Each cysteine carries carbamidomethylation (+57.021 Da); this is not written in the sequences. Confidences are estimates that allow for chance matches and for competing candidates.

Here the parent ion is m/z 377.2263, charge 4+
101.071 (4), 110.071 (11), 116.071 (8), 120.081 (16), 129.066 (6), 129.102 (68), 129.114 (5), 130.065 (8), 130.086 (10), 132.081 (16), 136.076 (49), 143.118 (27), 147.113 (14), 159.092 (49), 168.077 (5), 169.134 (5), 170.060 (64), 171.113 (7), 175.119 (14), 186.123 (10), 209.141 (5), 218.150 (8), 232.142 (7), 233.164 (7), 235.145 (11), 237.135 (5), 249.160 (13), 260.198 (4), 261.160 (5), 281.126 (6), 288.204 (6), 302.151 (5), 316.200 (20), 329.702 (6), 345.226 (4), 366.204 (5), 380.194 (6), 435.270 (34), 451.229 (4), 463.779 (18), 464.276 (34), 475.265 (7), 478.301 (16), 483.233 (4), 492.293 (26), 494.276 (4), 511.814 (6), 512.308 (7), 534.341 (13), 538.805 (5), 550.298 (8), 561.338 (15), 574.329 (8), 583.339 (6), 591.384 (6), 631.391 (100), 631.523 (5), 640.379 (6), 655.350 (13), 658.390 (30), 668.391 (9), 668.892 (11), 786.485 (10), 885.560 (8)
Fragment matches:
147.113,y1+
260.198,y2+
561.338,y5+
658.390,y6+
329.702,y6++
786.485,y7+
885.560,y8+
511.814,y9++
583.339,y10++
668.391,y12++
171.113,b2+
129.102,y1-H2O+
130.086,y1-NH3+
574.329,y10-H2O++
464.276,b9-H2O++
143.118,a2+
302.151,internal-PGF
380.194,internal-E[Methyl]HV
451.229,internal-GIE[Methyl]H
110.071,imm. H
120.081,imm. F
668.892,y12++ M+1
Likeliest peptide: VAGIE[Methyl]HVKPPGFIK - 90%
Chemical formula: C72H116N18O17 | Mass error: -0.3 ppm | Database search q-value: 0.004 | Protein match: Succinate/fumarate mitochondrial transporter (SFC1, P33303) | Species: Saccharomyces cerevisiae | Neutral mass: 1504.876 Da | Order not shown by the fragments: V1-A2, G3-I4, P10-F12

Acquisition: Species sampled: Saccharomyces cerevisiae. Sample conditions: material: mitochondria. Peptides were produced with trypsin as the protease. Acquisition instrument: Orbitrap Exploris 480.